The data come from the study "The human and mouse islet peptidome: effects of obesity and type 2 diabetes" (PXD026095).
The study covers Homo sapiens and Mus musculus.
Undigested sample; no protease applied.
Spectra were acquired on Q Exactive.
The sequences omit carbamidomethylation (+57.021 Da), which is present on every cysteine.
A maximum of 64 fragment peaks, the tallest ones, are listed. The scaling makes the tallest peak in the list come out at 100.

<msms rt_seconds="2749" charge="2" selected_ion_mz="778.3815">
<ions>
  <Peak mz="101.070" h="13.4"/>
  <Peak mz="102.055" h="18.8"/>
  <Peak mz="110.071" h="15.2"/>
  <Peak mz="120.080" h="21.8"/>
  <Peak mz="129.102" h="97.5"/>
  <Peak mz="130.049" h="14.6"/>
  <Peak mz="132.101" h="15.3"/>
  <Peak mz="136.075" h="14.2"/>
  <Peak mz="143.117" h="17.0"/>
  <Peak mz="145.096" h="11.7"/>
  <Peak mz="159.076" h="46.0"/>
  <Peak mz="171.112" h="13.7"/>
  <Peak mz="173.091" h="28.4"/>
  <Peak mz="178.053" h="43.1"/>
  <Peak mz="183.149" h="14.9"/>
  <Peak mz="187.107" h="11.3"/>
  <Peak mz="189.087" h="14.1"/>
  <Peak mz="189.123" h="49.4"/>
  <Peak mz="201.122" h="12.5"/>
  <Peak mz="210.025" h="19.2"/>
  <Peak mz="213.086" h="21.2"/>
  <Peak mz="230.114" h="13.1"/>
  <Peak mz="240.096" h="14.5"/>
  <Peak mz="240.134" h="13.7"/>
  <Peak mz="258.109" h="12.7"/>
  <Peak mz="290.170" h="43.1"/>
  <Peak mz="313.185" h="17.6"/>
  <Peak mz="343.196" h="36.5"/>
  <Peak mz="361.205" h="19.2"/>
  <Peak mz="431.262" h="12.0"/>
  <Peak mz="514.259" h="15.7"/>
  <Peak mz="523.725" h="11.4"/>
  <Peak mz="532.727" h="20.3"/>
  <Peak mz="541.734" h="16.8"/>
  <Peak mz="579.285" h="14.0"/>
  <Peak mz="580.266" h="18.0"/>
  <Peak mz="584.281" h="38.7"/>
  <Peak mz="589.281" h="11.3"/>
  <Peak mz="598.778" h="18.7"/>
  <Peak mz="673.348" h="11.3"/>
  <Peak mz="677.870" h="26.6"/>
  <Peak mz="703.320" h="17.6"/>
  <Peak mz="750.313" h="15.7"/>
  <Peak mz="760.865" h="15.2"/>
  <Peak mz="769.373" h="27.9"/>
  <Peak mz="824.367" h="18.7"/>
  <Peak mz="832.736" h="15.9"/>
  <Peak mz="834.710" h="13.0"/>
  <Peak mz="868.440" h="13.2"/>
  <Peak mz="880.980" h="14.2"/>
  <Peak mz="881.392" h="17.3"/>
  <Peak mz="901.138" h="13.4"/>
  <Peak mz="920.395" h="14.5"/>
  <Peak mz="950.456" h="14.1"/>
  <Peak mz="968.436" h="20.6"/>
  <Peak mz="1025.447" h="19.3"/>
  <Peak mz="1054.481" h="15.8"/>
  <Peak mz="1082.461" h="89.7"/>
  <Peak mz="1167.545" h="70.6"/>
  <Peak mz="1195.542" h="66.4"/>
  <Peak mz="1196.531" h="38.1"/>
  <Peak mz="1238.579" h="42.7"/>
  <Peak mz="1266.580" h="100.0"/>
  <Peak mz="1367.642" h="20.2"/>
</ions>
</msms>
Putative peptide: STSFRGGMGSGGLATGI (confidence 0.99)
Chemical formula: C64H106N20O23S
Calculated monoisotopic mass: 1554.7460 Da
Intensity explained: 55%
Backbone bonds with an ion: 11 of 16
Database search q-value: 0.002
Order not shown by the fragments: S1-T2, S3-R5, G6-M8
Matched peaks: imm. F 120.080 | y1 132.101 | int AT-CO 145.096 | int TG 159.076 | y2-H2O 171.112 | int AT 173.091 | b2 189.087 | y2 189.123 | int ATG 230.114 | b3-H2O 258.109 | y3 290.170 | y4-H2O 343.196 | y4 361.205 | b12-H2O 2+ 532.727 | b12 2+ 541.734 | b5 579.285 | b13-H2O 2+ 589.281 | prec-H2O 2+ 769.373 | b8 824.367 | b9 881.392 | b10 968.436 | b11 1025.447 | b12 1082.461 | a13 1167.545 | b13 1195.542 | a14 1238.579 | b14 1266.580 | b15 1367.642